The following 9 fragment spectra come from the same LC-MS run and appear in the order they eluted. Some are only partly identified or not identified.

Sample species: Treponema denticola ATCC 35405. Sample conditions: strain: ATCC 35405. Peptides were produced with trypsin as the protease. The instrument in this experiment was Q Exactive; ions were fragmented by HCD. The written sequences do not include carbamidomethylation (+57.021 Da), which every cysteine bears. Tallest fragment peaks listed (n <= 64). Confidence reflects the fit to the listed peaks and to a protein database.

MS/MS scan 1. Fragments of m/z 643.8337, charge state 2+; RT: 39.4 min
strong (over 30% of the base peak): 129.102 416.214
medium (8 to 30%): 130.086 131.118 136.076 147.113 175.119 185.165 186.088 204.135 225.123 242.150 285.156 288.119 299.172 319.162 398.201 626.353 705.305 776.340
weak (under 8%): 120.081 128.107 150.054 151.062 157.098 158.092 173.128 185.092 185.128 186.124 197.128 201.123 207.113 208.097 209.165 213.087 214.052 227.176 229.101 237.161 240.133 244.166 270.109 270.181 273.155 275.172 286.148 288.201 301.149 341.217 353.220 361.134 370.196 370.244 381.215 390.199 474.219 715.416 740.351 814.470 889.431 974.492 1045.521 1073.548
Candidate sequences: not identified

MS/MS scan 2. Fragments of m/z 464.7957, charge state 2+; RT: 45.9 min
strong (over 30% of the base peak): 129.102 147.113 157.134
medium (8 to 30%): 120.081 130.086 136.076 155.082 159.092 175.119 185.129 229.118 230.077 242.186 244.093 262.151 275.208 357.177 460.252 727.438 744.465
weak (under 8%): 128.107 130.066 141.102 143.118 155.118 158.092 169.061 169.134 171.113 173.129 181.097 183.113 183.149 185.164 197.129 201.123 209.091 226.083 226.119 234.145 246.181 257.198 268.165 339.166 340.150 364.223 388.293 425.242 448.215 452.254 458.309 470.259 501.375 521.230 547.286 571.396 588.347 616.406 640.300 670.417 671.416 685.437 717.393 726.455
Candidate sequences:
  NLEALKIK (confidence 50%)
Peak assignments: 129.102 = y1-H2O; 147.113 = y1; 130.086 = y1-NH3; 357.177 = b3; 242.186 = y2-H2O; 388.293 = y3; 501.375 = y4; 339.166 = b3-H2O; 340.150 = b3-NH3

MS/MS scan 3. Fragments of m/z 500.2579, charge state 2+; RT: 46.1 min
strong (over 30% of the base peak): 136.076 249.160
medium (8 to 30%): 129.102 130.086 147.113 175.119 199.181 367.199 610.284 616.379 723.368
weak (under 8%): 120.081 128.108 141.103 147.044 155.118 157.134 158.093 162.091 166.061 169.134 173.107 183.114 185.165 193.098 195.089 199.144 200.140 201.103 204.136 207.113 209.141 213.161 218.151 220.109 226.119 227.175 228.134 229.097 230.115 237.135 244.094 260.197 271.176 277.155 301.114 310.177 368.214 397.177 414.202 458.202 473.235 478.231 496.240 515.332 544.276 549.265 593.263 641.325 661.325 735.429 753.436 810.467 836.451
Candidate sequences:
  YLLNEGYK (confidence 90%)
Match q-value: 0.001
Protein: Uncharacterized protein (TDE_1014, Q73NY6)
Peak assignments: 136.076 = imm Y; 249.160 = a2; 129.102 = y1-H2O; 147.113 = y1; 723.368 = y6; 130.086 = y1-NH3; 367.199 = y3; 199.181 = internal LL-CO; 610.284 = y5; 244.094 = internal NE; 301.114 = internal NEG; 227.175 = internal LL; 228.134 = internal LN; 310.177 = y2; 496.240 = y4; 836.451 = y7; 478.231 = y4-H2O; 277.155 = b2; 593.263 = y5-NH3; 414.202 = internal LNEG; 200.140 = internal LN-CO

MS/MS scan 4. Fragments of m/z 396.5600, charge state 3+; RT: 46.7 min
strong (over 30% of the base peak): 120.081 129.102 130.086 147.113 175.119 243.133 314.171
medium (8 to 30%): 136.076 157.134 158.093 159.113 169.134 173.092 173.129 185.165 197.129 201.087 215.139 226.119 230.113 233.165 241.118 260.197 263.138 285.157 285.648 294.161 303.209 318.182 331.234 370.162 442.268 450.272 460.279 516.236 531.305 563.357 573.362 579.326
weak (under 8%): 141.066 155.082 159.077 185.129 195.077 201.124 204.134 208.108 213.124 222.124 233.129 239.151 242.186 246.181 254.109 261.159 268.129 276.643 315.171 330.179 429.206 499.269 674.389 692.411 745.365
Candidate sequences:
  ADKNSVLEALK (confidence 99%)
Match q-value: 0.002
Protein: PIN domain protein (TDE_0236, Q73R55)
Peak assignments: 129.102 = y1-H2O; 147.113 = y1; 130.086 = y1-NH3; 314.171 = internal LEA; 260.197 = y2; 573.362 = y5; 331.234 = y3; 460.279 = y4; 442.268 = y4-H2O; 516.236 = b5; 429.206 = b4; 242.186 = y2-H2O; 315.171 = b3; 159.077 = a2; 330.179 = internal KNS

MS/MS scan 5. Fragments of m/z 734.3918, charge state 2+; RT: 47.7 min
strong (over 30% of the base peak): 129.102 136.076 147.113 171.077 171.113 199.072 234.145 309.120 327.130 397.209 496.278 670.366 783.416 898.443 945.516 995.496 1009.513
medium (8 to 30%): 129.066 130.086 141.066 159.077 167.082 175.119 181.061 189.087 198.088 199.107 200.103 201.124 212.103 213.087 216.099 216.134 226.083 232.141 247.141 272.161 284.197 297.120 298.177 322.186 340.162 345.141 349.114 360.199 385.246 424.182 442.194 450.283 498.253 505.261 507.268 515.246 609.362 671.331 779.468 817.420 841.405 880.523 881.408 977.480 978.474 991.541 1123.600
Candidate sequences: unknown

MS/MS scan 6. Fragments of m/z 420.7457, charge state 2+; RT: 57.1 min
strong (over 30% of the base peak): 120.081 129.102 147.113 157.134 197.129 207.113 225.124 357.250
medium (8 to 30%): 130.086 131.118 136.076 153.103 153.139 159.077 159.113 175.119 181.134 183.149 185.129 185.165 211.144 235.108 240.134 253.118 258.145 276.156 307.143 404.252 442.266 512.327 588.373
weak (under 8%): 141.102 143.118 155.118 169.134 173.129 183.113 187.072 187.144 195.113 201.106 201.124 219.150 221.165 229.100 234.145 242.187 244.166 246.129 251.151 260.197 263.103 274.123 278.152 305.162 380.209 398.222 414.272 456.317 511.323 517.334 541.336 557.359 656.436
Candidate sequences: unknown

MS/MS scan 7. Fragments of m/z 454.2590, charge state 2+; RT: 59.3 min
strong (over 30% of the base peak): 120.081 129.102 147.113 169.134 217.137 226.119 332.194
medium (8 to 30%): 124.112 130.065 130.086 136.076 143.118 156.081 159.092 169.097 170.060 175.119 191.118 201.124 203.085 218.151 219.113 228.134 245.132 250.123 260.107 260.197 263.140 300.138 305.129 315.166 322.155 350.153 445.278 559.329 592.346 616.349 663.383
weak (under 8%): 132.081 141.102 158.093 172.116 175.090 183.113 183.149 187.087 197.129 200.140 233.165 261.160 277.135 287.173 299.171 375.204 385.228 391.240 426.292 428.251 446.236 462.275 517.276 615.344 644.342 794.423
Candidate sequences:
  IMAFLNAK (confidence 99%)
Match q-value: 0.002
Protein: Selenide, water dikinase (selD, Q73JP8)
Peak assignments: 217.137 = a2; 129.102 = y1-H2O; 120.081 = imm F; 332.194 = y3; 147.113 = y1; 663.383 = y6; 130.086 = y1-NH3; 315.166 = y3-NH3; 218.151 = y2; 445.278 = y4; 350.153 = internal MAF; 245.132 = b2; 592.346 = y5; 201.124 = y2-NH3; 375.204 = internal FLN; 794.423 = y7; 299.171 = internal LNA; 200.140 = y2-H2O; 428.251 = y4-NH3

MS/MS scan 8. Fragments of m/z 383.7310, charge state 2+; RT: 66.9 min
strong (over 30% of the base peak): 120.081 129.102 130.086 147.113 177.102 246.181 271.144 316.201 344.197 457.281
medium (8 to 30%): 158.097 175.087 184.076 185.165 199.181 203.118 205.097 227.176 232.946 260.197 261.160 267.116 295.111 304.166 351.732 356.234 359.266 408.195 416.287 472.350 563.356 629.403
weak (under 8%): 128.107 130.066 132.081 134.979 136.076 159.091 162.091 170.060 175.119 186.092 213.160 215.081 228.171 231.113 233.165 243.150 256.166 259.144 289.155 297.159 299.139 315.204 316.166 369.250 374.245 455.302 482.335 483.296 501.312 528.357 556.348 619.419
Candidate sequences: unknown

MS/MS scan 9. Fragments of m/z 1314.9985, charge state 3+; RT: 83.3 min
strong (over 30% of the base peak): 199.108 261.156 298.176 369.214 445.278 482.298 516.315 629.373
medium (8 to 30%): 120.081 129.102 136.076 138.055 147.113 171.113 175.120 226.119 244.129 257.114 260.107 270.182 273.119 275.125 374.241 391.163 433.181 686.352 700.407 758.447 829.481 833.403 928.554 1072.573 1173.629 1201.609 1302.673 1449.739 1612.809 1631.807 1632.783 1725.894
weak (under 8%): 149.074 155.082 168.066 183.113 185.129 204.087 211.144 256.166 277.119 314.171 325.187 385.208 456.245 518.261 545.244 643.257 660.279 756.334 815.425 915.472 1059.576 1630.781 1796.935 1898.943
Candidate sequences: no confident match